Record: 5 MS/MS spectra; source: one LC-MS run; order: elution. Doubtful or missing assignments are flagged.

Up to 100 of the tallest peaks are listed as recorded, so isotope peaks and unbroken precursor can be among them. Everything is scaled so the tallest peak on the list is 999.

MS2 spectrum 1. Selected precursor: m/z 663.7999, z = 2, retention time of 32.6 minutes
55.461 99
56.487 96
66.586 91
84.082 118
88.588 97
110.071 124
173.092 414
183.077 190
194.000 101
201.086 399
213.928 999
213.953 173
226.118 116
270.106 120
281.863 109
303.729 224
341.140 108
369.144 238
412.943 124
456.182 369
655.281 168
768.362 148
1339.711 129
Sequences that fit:
1. EAADATLAQHGQD (probable, 90%)
Interpreted peaks:
mz,ion
110.071,immonium H
173.092,a2
183.077,b2-H2O
201.086,b2
369.144,b4-H2O
456.182,y4
655.281,y6
768.362,y7

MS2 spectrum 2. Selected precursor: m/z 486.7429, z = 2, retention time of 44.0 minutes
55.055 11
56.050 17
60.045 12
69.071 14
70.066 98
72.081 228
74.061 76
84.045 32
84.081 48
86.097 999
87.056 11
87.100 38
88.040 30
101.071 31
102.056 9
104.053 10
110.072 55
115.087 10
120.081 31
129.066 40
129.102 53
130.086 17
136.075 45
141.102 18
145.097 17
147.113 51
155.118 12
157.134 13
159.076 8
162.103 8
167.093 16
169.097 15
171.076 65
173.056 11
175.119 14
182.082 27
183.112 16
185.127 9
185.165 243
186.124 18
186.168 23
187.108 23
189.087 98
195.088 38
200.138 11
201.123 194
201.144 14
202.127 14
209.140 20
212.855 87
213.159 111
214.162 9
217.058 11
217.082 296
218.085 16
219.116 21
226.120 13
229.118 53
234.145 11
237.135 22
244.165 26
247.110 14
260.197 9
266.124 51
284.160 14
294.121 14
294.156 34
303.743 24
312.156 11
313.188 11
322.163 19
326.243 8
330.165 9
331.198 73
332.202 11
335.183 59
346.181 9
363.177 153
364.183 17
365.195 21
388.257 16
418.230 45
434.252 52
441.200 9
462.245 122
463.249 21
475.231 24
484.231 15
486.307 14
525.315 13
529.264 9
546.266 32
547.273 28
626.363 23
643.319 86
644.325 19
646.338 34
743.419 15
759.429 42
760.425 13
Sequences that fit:
1. TDLPAGHVY (likely, 65%)
2. none of these (unlikely, 35%)
Interpreted peaks:
mz,ion
70.066,immonium P
72.081,immonium V
74.061,a1
86.097,immonium L/I
87.100,immonium L/I isotope
88.040,immonium D
101.071,internal AG-CO
110.072,immonium H
129.066,internal AG
136.075,immonium Y
141.102,internal PA-CO
167.093,internal GH-CO
169.097,internal PA
182.082,y1
189.087,a2
195.088,internal GH
201.123,internal DL-CO
202.127,internal DL-CO isotope
209.140,internal HV-CO
217.082,b2
218.085,b2 isotope
226.120,internal PAG
229.118,internal DL
237.135,internal HV
266.124,internal AGH
294.156,internal GHV
312.156,b3-H2O
322.163,y6++
330.165,b3
363.177,internal PAGH
364.183,internal PAGH isotope
365.195,internal AGHV
462.245,internal PAGHV
463.249,internal PAGHV isotope
475.231,y4
546.266,y5
643.319,y6
644.325,y6 isotope

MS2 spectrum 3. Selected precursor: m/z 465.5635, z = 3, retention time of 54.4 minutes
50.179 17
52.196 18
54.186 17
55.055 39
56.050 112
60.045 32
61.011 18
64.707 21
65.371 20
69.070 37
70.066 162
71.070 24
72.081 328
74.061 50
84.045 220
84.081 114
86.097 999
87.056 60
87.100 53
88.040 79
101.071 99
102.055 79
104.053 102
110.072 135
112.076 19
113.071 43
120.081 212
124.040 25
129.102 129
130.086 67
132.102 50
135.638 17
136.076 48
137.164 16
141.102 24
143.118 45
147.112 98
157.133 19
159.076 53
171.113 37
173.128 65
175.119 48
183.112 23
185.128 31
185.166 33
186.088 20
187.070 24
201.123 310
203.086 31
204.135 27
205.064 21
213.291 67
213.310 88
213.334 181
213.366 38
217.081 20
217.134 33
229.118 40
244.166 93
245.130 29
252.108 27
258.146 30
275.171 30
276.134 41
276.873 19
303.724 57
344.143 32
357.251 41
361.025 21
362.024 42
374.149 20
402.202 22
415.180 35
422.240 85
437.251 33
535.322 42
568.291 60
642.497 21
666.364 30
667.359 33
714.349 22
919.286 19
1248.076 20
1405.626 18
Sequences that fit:
1. DIDANQAMIFQK at M+1 (probable, 90%)
Interpreted peaks:
mz,ion
74.061,y1++
84.045,immonium Q-NH3
84.081,immonium K-NH3
86.097,immonium L/I
87.056,immonium N
87.100,immonium L/I isotope
88.040,a1
101.071,immonium Q
104.053,immonium M
120.081,immonium F
129.102,y1-H2O
130.086,y1-NH3
147.112,y1
201.123,a2
229.118,b2
258.146,y2-NH3
275.171,y2
344.143,b3
415.180,b4
422.240,y3
535.322,y4
666.364,y5

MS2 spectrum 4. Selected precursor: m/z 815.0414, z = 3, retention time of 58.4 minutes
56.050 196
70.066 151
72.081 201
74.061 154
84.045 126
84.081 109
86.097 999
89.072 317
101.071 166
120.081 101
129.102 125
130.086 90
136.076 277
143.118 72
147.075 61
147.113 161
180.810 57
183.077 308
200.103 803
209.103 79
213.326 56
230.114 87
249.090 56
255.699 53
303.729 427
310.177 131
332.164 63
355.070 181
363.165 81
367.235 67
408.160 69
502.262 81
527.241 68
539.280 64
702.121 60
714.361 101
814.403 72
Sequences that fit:
1. AQYGDSFATM[Oxidation]LTQSGLTDTQYK at M+1 (possible, 55%)
2. none of these (possible, 45%)
Interpreted peaks:
mz,ion
74.061,y1++
84.045,immonium Q-NH3
84.081,immonium K-NH3
86.097,immonium L/I
101.071,immonium Q
120.081,immonium F
129.102,y1-H2O
130.086,y1-NH3
136.076,immonium Y
147.075,y2-NH3++
147.113,y1
183.077,b2-NH3
200.103,b2
230.114,internal TQ
249.090,internal TM[Oxidation]
310.177,y2
363.165,b3
539.280,y4

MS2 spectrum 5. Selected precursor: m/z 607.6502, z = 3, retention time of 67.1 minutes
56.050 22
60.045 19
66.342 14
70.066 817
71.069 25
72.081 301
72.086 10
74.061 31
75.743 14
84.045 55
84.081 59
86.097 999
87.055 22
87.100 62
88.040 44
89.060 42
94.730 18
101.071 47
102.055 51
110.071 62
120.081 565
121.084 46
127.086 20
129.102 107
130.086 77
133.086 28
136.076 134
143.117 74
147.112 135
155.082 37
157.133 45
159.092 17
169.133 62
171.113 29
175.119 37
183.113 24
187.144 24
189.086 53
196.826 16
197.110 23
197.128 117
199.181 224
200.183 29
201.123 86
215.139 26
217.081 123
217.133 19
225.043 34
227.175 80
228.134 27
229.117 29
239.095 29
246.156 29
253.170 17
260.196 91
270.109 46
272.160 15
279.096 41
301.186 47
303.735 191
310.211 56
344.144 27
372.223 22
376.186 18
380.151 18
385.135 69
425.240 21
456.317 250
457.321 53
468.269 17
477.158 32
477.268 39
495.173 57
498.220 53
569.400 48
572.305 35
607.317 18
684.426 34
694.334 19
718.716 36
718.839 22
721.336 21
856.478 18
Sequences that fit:
1. LLSEYDFPGDDIPVIK (confident, 99%)
Interpreted peaks:
mz,ion
60.045,immonium S
70.066,immonium P
71.069,immonium P isotope
72.081,immonium V
74.061,y1++
84.045,immonium E-H2O
84.081,immonium K-NH3
86.097,immonium L/I
87.100,immonium L/I isotope
88.040,immonium D
102.055,immonium E
120.081,immonium F
121.084,immonium F isotope
127.086,internal PG-CO
129.102,y1-H2O
130.086,y1-NH3
136.076,immonium Y
147.112,y1
155.082,internal PG
169.133,internal PV-CO
183.113,internal LS-H2O
189.086,internal SE-CO
197.128,internal PV
199.181,a2
200.183,a2 isotope
201.123,internal LS
217.081,internal SE
227.175,b2
229.117,internal DI
260.196,y2
270.109,internal PGD
279.096,internal YD
310.211,internal IPV
344.144,internal DDI
385.135,internal PGDD
425.240,b4-H2O
456.317,y4
457.321,y4 isotope
477.268,y9++
495.173,internal SEYD
498.220,internal PGDDI
569.400,y5
684.426,y6
721.336,b6
856.478,y8

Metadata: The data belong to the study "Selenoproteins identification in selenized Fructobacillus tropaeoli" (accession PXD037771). The sample was taken from Fructobacillus tropaeoli. Sample details: strain: CRL 2034; material: cell-free extract; medium: MRSf; time: 24 h growth; extract: size-exclusion chromatography selenium peak fraction, trypsin digest. Digestion: trypsin. Which instrument and fragmentation? Q Exactive HF and HCD.